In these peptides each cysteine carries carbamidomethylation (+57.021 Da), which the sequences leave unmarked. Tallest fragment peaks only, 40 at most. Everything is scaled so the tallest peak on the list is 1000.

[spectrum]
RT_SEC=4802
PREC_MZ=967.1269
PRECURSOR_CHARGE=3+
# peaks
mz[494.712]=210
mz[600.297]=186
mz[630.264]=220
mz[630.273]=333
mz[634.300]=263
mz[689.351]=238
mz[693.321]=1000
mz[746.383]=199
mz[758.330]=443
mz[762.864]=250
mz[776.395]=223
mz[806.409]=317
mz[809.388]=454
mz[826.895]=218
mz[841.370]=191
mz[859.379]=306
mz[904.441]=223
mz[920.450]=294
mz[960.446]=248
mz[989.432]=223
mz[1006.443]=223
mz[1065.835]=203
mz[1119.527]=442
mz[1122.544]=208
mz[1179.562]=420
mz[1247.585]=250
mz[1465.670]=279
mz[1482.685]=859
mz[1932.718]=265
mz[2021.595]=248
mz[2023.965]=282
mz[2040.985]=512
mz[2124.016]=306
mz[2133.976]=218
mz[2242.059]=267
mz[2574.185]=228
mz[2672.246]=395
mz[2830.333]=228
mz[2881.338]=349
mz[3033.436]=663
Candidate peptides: {"ENVSEAQTFIQGITDSGTTNINDAVM(ox)K": "probable"}
Modifications: oxidation on M26; Formula: C120H195N33O48S; Mass error: +1.2 ppm; Matched intensity: 53%; Backbone bonds with an ion: 12 of 26; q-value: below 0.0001; Protein match: Inter-alpha-trypsin inhibitor heavy chain H3 (LOC106582936, A0A1S3P3C8); Residues: 352-378; Precursor neutral mass: 2898.359 Da
Peak annotations: y6 (693.32), y14 (1482.69), y19 (2040.99), b7 (758.33), b10 (1119.53), y11 (1179.56), b6 (630.27), y7 (806.41), b8 (859.38), y20-H2O (2124.02), y8 (920.45), y19-NH3 (2023.97), b11 (1247.59), b9-NH3 (989.43), b9 (1006.44), y16^2+ (826.90), y10 (1122.54), b8-H2O (841.37)

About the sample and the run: The digesting enzyme was trypsin. MS instrument: timsTOF Pro.